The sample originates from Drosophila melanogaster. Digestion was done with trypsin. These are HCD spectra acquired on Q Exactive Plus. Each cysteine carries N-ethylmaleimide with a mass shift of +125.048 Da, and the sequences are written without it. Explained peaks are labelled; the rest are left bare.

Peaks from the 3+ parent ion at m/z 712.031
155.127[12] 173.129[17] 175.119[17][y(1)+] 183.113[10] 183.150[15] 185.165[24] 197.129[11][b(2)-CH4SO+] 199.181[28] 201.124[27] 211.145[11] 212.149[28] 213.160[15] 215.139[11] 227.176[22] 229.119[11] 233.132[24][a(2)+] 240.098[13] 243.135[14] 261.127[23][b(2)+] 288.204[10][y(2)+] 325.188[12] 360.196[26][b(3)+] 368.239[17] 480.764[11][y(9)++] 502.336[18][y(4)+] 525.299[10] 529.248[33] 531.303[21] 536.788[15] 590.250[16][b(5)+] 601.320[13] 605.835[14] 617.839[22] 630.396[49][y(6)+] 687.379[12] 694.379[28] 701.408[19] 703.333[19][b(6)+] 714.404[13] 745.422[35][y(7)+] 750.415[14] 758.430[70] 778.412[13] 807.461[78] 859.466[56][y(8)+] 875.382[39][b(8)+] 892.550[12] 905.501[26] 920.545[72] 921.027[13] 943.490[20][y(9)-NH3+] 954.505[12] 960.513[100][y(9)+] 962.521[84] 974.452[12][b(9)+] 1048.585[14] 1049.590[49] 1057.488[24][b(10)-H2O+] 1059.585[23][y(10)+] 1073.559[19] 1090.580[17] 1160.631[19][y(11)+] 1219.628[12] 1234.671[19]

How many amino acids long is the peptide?
20 amino acid residues.

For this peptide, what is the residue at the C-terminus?
Arginine, written R.

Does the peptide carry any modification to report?
Yes, the peptide bears oxidation on M1.

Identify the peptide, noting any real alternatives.
M(+15.99)LVDDIGDVTVTNDGATILR (confidence 99%)

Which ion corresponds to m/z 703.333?
The signal at m/z 703.333 is annotated b(6)+: the first 6 residues (MLVDDI), charge 1+.

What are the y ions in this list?
y1, y2, y4, y6, y7, y8, y9, y10 and y11.

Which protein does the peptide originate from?
T-complex protein 1 subunit alpha (CCT1, P12613), residues 47 to 66.

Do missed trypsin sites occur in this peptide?
Zero missed sites.